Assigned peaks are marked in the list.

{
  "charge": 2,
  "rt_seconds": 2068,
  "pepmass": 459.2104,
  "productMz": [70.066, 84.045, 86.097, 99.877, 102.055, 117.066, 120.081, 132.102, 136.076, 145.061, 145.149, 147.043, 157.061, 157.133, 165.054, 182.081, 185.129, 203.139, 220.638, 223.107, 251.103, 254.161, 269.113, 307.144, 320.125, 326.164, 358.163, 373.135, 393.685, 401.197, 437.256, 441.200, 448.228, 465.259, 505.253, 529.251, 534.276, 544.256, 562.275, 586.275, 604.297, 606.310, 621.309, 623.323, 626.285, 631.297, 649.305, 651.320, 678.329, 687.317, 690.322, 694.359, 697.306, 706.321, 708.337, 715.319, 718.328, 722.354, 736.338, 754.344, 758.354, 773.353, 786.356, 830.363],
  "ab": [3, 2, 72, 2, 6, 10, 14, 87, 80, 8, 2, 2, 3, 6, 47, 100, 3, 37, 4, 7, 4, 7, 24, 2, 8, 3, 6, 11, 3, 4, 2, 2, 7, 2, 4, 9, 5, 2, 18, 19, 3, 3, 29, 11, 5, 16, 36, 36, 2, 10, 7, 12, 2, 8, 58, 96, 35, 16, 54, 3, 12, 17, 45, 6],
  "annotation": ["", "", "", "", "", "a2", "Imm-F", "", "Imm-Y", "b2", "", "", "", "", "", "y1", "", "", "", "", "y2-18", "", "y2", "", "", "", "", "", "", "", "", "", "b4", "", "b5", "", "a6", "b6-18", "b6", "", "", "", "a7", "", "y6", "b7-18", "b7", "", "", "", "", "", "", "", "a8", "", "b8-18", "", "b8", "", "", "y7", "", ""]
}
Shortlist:
#1 SGFRGGSSY - almost certain
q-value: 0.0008
Measured neutral mass: 916.406 Da

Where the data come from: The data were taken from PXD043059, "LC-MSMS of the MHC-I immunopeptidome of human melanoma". Organism of origin: Homo sapiens. Conditions of this sample: extract: MHC class I immunoprecipitated peptides. Digestion protocol: none (no protease). Acquired on orbitrap.